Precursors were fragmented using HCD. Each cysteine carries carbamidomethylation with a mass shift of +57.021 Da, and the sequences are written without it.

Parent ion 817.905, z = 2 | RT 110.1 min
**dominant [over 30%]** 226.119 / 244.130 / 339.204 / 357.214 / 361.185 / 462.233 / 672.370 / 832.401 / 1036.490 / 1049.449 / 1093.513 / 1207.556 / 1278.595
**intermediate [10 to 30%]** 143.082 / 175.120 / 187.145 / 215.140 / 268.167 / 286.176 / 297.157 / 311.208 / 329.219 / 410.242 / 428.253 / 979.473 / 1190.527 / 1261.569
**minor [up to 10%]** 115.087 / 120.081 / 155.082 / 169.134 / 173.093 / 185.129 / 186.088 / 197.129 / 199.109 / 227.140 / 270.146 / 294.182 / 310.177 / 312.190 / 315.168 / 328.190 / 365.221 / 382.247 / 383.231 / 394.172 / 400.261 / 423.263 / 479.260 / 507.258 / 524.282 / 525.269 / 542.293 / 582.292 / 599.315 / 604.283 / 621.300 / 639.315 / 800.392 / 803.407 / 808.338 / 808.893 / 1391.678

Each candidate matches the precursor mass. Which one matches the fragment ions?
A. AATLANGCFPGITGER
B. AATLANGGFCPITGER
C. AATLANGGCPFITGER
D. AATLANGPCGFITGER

AATLANGGFCPITGER, choice B. b and y ions matched: 15 for A, 19 for B, 16 for C and 15 for D.

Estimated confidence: 0.99
Marked peaks: a2 = 115.087 | Imm-F = 120.081 | b2 = 143.082 | internal AT-H2O = 155.082 | internal AT = 173.093 | y1 = 175.120 | internal LA = 185.129 | internal AN = 186.088 | internal TL-CO = 187.145 | internal TL-H2O = 197.129 | internal TL = 215.140 | b3-H2O = 226.119 | b3 = 244.130 | internal ATL-H2O = 268.167 | internal ATL = 286.176 | a4 = 329.219 | b4-H2O = 339.204 | b4 = 357.214 | y3 = 361.185 | b5-H2O = 410.242 | b5 = 428.253 | y4 = 462.233 | b6-H2O = 524.282 | b6-NH3 = 525.269 | b6 = 542.293 | b7-NH3 = 582.292 | b7 = 599.315 | y11++ = 604.283 | b8-NH3 = 639.315 | y6 = 672.370 | b9 = 803.407 | parent-H2O++ = 808.893 | y7 = 832.401 | y8 = 979.473 | y9 = 1036.490 | y10 = 1093.513 | y11-NH3 = 1190.527 | y11 = 1207.556 | y12-NH3 = 1261.569 | y12 = 1278.595 | y13 = 1391.678